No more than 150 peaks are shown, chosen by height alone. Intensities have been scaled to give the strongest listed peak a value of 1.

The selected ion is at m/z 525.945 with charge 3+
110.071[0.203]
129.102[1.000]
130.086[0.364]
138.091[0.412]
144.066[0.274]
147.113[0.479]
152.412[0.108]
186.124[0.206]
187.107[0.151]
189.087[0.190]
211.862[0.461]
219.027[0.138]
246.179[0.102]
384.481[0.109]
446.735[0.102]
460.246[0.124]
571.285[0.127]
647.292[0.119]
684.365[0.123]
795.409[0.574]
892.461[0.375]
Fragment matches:
129.102 y1-H2O
795.409 y7
147.113 y1
892.461 y8
130.086 y1-NH3
186.124 b2
571.285 b5
684.365 b6
647.292 int PPMYSA
446.735 y8²⁺
246.179 y2
Plausible peptides:
* GKQEQIPPMYSAVK - probable
Mods: none
Calculated monoisotopic mass: 1574.8127 Da
Explained intensity: 62%
Backbone bonds with an ion: 6 of 13
Species: Bacillus subtilis
Order taken from the database: G1-K2, Q3-Q5, P8-A12

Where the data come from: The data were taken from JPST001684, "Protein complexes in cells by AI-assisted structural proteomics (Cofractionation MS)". Sample: Bacillus subtilis subsp. subtilis str. 168. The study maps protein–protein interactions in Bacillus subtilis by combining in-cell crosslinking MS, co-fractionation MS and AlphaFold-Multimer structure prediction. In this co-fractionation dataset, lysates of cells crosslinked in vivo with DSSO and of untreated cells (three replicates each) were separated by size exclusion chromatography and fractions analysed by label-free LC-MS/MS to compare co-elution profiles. Experimental condition: strain: 168. Protease: trypsin. MS/MS acquired on Q Exactive.